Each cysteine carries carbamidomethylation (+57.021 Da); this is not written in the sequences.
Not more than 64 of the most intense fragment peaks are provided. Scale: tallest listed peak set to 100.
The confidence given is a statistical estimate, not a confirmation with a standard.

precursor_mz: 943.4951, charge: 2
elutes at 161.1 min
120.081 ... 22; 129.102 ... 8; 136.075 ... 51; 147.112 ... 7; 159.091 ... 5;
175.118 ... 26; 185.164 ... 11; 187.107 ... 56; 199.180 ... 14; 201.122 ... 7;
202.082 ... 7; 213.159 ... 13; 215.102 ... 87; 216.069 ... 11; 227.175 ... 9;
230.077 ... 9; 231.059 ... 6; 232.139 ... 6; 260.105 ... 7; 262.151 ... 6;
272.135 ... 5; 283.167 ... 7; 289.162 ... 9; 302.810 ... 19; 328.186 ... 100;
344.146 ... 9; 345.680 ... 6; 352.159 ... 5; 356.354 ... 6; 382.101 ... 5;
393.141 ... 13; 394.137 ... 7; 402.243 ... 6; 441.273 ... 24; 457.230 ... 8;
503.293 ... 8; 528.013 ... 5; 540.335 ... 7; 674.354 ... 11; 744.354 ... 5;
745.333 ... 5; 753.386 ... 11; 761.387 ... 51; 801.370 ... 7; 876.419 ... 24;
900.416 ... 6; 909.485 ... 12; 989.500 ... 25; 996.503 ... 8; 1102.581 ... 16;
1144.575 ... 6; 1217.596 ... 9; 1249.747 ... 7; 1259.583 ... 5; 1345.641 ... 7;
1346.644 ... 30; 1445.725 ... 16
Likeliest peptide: DVLIVEDIIDSGNTLNR
Certainty: secure
Alternative assignments: nothing close
Modified residues: none
Formula: C80H136N22O30
Monoisotopic mass: 1884.9793 Da
Mass error: -1.9 ppm
Intensity explained: 66%
Bond coverage: 14 of 16
Protein match: Hypoxanthine phosphoribosyltransferase (hpt, B4EU98)
Position in protein: 96-112
Taxon: Proteus mirabilis
Neutral mass: 1884.976 Da
Identified fragments:
175.118	y1
185.164	internal VL-CO
187.107	a2
199.180	internal LI-CO
213.159	internal VL
215.102	b2
227.175	internal LI
272.135	y2-NH3
289.162	y2
328.186	b3
344.146	internal VED
402.243	y3
441.273	b4
457.230	internal IVED
503.293	y4
540.335	b5
674.354	y6
744.354	y7-NH3
761.387	y7
876.419	y8
989.500	y9
1102.581	y10
1217.596	y11
1346.644	y12
1445.725	y13

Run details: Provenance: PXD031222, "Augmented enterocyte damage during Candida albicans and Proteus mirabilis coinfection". Organisms in this study: Candida albicans and Proteus mirabilis HI4320. Experimental condition: strain: HI4320; medium: KBM cell culture medium; treatment: none (unconditioned medium); time: 5 h. Proteolytic enzyme: trypsin. Recorded on Q Exactive HF.